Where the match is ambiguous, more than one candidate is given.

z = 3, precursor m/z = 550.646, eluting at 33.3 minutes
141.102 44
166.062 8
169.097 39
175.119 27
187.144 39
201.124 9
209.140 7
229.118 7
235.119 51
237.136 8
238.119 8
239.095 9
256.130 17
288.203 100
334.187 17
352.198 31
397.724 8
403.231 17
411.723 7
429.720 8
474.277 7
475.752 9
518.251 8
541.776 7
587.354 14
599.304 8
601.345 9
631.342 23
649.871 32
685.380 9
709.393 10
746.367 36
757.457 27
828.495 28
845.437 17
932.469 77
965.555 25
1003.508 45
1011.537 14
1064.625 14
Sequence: TLHPHVHAGLLADLR
Match confidence: very strong, 99%
Next best: none
Mods: none
Molecular formula: C74H120N24O19
Explained intensity: 58%
Bond coverage: 11 of 14
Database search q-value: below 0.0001
Neutral mass: 1648.916 Da
Fragment ions:
mz,ion
175.119,y1+
187.144,a2+
201.124,int DL-CO
209.140,int HV-CO
229.118,int DL
235.119,int HP
237.136,int HV
288.203,y2+
334.187,b3-H2O+
352.198,b3+
403.231,y3+
411.723,b7++
474.277,y9-H2O++
475.752,b9++
587.354,y5+
599.304,int PHVHAG
601.345,y11++
649.871,y12++
685.380,b6+
709.393,y13-H2O++
757.457,y7+
828.495,y8+
965.555,y9+
1064.625,y10+

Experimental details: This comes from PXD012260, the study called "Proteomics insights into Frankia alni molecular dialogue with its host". The sample was sourced from Frankia alni ACN14a. The sample: strain: ACN14a. For digestion, trypsin was used. Which instrument? Q Exactive.